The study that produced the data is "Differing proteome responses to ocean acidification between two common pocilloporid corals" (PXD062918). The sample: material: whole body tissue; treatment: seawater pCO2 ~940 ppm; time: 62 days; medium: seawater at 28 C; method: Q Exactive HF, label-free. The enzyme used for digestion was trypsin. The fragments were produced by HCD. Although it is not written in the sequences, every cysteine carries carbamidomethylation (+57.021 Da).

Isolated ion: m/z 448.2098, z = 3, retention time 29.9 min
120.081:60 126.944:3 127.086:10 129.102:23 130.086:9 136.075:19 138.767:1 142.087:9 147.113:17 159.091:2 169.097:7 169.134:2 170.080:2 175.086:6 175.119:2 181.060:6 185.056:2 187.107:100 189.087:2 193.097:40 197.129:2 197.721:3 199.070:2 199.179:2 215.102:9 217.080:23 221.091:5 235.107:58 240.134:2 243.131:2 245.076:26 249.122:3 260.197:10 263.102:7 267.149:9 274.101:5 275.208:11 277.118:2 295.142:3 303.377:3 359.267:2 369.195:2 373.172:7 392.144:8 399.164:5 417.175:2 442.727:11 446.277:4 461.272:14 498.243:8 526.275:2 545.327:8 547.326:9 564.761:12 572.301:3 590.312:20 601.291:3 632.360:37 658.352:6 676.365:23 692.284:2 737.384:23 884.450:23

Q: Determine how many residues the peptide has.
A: Residues: 11.

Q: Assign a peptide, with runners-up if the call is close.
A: DVDEFFEGEKK
Probability: 99%

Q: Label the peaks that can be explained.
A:
147.113: y1
275.208: y2
461.272: y4
590.312: y5
737.384: y6
369.195: y6++
884.450: y7
442.727: y7++
564.761: y9++
215.102: b2
129.102: y1-H2O
130.086: y1-NH3
572.301: y5-H2O
498.243: y8-H2O++
187.107: a2
217.080: int. DE-CO
245.076: int. DE
249.122: int. EF-CO
267.149: int. FF-CO
277.118: int. EF
295.142: int. FF
392.144: int. DEF
120.081: imm. F

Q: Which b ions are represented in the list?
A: b2.

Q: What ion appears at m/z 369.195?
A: That's y6++ at m/z 369.195, in other words the last 6 residues (FEGEKK), charge 2+.

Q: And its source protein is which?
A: Sorting nexin (Snx6, A0A2B4RPA5), residues 202 to 212.

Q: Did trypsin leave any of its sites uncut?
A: 1, namely after K10.